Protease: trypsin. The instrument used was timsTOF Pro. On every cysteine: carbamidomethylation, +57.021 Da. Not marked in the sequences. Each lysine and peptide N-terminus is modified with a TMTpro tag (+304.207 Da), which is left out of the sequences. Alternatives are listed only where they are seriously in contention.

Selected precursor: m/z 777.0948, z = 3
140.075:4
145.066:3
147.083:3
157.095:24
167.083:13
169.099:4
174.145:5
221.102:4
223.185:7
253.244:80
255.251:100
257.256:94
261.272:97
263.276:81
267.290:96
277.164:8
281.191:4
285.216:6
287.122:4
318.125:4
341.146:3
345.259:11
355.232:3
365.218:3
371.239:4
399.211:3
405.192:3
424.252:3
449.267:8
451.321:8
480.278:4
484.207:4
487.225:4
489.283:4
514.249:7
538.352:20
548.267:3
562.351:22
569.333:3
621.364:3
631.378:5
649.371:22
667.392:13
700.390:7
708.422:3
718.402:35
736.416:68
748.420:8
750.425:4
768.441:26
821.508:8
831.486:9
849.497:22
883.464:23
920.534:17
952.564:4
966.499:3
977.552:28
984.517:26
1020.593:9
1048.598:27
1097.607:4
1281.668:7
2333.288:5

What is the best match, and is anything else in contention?
* SGLSSLAGAPSLTDTESK (99%)

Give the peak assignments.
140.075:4 [unassigned]
145.066:3 [unassigned]
147.083:3 [unassigned]
157.095:24 [unassigned]
167.083:13 [unassigned]
169.099:4 [unassigned]
174.145:5 [unassigned]
221.102:4 [unassigned]
223.185:7 [unassigned]
253.244:80 [unassigned]
255.251:100 [unassigned]
257.256:94 [unassigned]
261.272:97 [unassigned]
263.276:81 [unassigned]
267.290:96 [unassigned]
277.164:8 [unassigned]
281.191:4 [unassigned]
285.216:6 [unassigned]
287.122:4 [unassigned]
318.125:4 [unassigned]
341.146:3 [unassigned]
345.259:11 [unassigned]
355.232:3 [unassigned]
365.218:3 [unassigned]
371.239:4 [unassigned]
399.211:3 [unassigned]
405.192:3 [unassigned]
424.252:3 [unassigned]
449.267:8 [b2+]
451.321:8 [y1+]
480.278:4 [unassigned]
484.207:4 [unassigned]
487.225:4 [unassigned]
489.283:4 [unassigned]
514.249:7 [internal-PSLTD]
538.352:20 [y2+]
548.267:3 [unassigned]
562.351:22 [b3+]
569.333:3 [unassigned]
621.364:3 [unassigned]
631.378:5 [b4-H2O+]
649.371:22 [unassigned]
667.392:13 [y3+]
700.390:7 [unassigned]
708.422:3 [a5+]
718.402:35 [b5-H2O+]
736.416:68 [b5+]
748.420:8 [unassigned]
750.425:4 [y4-H2O+]
768.441:26 [y4+]
821.508:8 [a6+]
831.486:9 [b6-H2O+]
849.497:22 [b6+]
883.464:23 [y5+]
920.534:17 [b7+]
952.564:4 [unassigned]
966.499:3 [y6-H2O+]
977.552:28 [b8+]
984.517:26 [y6+]
1020.593:9 [a9+]
1048.598:27 [b9+]
1097.607:4 [y7+]
1281.668:7 [y9+]
2333.288:5 [unassigned]

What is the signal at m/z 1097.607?
mz=1097.607; ion=y7+; description=the last 7 residues (LTDTESK), charge 1+

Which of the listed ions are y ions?
y1, y2, y3, y4, y5, y6, y7 and y9.